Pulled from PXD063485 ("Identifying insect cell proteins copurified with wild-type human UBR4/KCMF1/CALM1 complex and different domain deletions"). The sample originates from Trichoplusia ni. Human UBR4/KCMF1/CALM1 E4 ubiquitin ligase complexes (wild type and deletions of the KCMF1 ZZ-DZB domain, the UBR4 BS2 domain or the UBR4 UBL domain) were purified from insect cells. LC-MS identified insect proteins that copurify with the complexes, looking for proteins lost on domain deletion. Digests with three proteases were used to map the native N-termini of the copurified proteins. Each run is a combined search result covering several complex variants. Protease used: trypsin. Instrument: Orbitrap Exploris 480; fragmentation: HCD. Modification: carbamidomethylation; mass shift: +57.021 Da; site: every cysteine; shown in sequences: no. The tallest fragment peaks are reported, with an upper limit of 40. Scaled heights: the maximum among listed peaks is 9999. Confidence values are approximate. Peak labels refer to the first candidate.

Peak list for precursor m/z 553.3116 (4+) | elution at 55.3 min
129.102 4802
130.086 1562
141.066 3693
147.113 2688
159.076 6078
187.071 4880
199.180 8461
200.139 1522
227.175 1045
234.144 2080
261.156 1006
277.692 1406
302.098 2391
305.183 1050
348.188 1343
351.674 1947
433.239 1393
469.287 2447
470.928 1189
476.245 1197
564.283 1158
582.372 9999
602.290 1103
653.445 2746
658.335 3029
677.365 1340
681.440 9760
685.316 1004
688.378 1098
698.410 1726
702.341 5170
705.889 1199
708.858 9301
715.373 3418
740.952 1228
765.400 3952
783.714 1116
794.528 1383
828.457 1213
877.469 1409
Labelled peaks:
m/z 582.372: b6
m/z 681.440: b7
m/z 708.858: y12^2
m/z 702.341: y6
m/z 129.102: y1-18
m/z 765.400: y13^2
m/z 658.335: y11^2
m/z 653.445: a7
m/z 147.113: y1
m/z 469.287: b5
m/z 351.674: y6^2
m/z 698.410: b13^2
m/z 130.086: y1-17
m/z 794.528: b8
m/z 348.188: y3
m/z 476.245: y4
m/z 261.156: y2
m/z 685.316: y6-17
Candidate: AVRAALVITSQREIPEQSNK
How sure: very high, 99%
Monoisotopic mass: 2209.2179 Da
Explained intensity: 57%
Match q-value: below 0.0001
Protein match: Serine/threonine-protein kinase TOR (LOC113507623, A0A7E5WZH8)
Location: 197-216
Protein's organism: Trichoplusia ni
Neutral mass: 2209.217 Da